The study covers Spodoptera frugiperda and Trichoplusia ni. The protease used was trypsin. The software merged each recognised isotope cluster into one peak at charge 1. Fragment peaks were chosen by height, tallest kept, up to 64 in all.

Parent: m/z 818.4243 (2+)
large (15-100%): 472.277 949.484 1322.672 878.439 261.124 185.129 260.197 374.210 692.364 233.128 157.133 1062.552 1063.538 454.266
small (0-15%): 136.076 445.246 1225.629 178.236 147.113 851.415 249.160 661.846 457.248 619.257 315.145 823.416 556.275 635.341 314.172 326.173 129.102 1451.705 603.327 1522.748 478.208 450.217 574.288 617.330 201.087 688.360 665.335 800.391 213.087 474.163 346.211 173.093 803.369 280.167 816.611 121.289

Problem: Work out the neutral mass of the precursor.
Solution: 1634.834 Da. Working: subtract the proton mass 1.00728 from the m/z, then multiply by 2.

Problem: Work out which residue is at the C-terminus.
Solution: Lysine, written K.

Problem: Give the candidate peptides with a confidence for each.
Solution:
- IAEPYIAWGYPN(deam)LK 99%

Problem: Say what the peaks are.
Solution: 472.277: y4, 949.484: y8, 1322.672: y11, 878.439: y7, 261.124: internal PY, 185.129: b2, 260.197: y2, 374.210: internal PYI, 692.364: y6, 233.128: internal PY-28, 157.133: a2, 1062.552: y9, 454.266: y4-18, 136.076: Imm-Y, 445.246: internal PYIA, 1225.629: y10, 147.113: y1, 661.846: y11(2+), 315.145: internal AWG, 556.275: b5-18, 635.341: y5, 314.172: b3, 326.173: internal PN(deam)L, 129.102: y1-18, 1451.705: y12, 1522.748: y13, 478.208: internal AWGY, 574.288: b5, 201.087: internal AE, 213.087: internal PN(deam), 173.093: internal AE-28

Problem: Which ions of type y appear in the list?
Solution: y1, y2, y4, y5, y6, y7, y8, y9, y10, y11, y12 and y13.

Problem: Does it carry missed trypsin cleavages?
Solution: No.

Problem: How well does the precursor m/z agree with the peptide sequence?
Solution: Using the theoretical m/z of 818.4245, one obtains an error of -0.2 ppm.

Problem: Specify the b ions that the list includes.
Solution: b2, b3 and b5.